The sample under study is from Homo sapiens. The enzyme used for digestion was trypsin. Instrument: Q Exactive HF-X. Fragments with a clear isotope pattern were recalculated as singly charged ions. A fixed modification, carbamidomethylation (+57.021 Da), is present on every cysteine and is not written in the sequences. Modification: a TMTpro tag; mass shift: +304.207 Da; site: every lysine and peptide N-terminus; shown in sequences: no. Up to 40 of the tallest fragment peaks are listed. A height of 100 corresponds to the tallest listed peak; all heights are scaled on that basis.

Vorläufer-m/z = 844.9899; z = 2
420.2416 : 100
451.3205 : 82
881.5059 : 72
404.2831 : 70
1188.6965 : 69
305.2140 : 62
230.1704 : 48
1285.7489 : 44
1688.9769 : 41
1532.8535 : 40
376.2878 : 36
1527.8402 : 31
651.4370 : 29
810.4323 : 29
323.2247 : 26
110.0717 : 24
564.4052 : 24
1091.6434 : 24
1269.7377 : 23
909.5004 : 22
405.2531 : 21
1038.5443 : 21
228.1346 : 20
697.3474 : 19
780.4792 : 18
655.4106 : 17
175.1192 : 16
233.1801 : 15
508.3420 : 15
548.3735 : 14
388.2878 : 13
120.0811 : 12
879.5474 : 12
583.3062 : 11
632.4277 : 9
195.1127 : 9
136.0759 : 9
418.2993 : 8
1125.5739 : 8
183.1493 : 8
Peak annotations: 136.0759 [immonium Y]; 305.2140 [cleaved tag]; 420.2416 [b1]; 451.3205 [y1]; 564.4052 [y2]; 583.3062 [b2]; 651.4370 [y3]; 697.3474 [b3]; 780.4792 [y4]; 810.4323 [b4]; 879.5474 [y5]; 881.5059 [a5]; 909.5004 [b5]; 1038.5443 [b6]; 1125.5739 [b7]; 1269.7377 [y8]; 1688.9769 [precursor]
Best hit: N[+0.9840]YNLVESLK
Probability: 99%
Monoisotopic mass: 1687.9642 Da
Precursor error: +0.6 ppm
Bonds covered: 8 of 8
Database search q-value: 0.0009
Protein match: Heparin cofactor 2 (SERPIND1, P05546)
Protein's organism: Homo sapiens
Neutral mass: 1687.965 Da
Order not shown by the fragments: none